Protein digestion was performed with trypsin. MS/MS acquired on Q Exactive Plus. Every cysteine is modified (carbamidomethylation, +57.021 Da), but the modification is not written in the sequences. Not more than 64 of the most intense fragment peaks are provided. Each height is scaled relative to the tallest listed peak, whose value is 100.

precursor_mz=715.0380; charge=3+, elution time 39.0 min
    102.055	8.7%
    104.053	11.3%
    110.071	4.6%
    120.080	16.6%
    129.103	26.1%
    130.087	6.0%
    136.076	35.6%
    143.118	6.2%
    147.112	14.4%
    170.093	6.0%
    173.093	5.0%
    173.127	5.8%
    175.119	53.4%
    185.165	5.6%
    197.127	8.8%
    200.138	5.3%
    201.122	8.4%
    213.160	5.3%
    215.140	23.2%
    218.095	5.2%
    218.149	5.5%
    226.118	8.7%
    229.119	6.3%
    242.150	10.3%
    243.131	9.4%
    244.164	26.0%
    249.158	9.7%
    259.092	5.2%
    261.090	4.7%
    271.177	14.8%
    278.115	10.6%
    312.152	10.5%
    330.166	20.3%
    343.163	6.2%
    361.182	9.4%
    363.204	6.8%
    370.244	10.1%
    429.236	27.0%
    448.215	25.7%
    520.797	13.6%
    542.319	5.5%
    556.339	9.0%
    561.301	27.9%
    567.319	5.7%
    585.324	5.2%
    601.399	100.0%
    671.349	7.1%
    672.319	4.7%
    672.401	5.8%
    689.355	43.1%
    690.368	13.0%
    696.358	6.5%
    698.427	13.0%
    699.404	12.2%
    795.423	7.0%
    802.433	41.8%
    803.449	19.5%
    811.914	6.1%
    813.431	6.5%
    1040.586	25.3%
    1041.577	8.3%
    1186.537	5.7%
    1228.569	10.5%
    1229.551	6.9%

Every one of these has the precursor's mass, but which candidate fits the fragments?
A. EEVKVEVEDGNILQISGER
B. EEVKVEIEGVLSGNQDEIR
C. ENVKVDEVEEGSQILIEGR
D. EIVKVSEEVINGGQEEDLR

Answer: A

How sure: 99%
Annotation: a1 at 102.055; y1 at 175.119; b2 at 259.092; a3 at 330.166; y3 at 361.182; y4 at 448.215; y5 at 561.301; b5-H2O at 567.319; b5 at 585.324; y6-H2O at 671.349; y6 at 689.355; b6-H2O at 696.358; b7-H2O at 795.423; y7 at 802.433; b7 at 813.431; b11 at 1228.569